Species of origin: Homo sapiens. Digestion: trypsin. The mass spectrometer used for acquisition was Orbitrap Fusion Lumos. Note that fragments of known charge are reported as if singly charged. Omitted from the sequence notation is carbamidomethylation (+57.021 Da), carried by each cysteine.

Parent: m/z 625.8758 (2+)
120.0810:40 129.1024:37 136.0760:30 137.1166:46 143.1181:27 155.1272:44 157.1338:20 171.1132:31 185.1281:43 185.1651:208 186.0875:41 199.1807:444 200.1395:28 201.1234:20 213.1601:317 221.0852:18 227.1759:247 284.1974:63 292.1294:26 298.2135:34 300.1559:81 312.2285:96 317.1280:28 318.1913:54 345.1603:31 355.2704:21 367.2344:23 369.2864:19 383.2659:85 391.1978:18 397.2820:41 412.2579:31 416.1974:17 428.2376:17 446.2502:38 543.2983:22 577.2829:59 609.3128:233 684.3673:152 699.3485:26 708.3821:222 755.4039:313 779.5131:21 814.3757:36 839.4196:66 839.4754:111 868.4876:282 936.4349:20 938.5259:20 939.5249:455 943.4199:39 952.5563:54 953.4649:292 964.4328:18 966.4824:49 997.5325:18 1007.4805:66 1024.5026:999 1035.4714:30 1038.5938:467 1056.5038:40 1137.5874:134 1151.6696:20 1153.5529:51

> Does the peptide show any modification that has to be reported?
Yes. To report: a heavy SILAC label on K12.

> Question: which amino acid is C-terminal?
It is lysine (K).

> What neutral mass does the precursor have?
With 1.00728 as the proton mass, (m/z − 1.00728) × 2 = 1249.737 Da.

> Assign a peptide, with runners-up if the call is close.
  VLVALASEELAK[Label:13C(6)15N(2)] - confident

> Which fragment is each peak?
137.1166	y1-H2O
155.1272	y1
185.1651	a2
213.1601	b2
284.1974	int. LVA
312.2285	b3
355.2704	a4
383.2659	b4
397.2820	int. LVAL
684.3673	y6
755.4039	y7
868.4876	y8
939.5249	y9
1038.5938	y10
1151.6696	y11

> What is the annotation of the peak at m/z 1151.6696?
Assignment for m/z 1151.6696: y11, i.e. the last 11 residues (LVALASEELAK), charge 1+.